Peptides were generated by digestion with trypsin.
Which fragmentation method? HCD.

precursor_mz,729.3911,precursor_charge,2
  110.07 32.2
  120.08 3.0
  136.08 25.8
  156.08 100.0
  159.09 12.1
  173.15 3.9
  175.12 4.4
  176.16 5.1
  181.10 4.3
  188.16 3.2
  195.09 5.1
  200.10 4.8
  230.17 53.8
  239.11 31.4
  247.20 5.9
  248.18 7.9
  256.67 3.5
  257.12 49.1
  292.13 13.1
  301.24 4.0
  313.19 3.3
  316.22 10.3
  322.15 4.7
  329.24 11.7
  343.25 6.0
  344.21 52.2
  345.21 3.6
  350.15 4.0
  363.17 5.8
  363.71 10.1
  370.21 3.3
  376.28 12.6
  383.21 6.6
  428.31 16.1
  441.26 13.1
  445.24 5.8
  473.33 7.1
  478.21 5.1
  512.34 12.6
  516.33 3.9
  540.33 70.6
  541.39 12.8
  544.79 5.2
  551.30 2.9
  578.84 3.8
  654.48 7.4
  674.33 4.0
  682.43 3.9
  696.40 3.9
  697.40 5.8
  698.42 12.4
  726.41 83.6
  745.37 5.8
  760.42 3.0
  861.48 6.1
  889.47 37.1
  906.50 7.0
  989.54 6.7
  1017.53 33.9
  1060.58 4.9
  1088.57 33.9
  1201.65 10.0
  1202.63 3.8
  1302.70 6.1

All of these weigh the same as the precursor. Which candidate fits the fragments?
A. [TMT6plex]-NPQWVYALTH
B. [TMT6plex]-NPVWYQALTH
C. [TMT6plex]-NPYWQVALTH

[TMT6plex]-NPVWYQALTH, choice B.

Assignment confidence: secure, 99%
Interpreted peaks: imm. H (110.07), imm. Y (136.08), y1 (156.08), imm. W (159.09), QA internal (200.10), cleaved tag (230.17), y2-18 (239.11), y2 (257.12), YQ internal (292.13), QAL internal (313.19), a1 (316.22), WY-28 internal (322.15), b1 (344.21), WY internal (350.15), YQA internal (363.17), y3 (370.21), PVW internal (383.21), b2 (441.26), WYQ internal (478.21), a3 (512.34), b3 (540.33), y5-18 (551.30), PVWYQ internal (674.33), a4 (698.42), b4 (726.41), PVWYQA internal (745.37), a5 (861.48), b5 (889.47), a6 (989.54), b6 (1017.53), a7 (1060.58), b7 (1088.57), b8 (1201.65), b9 (1302.70)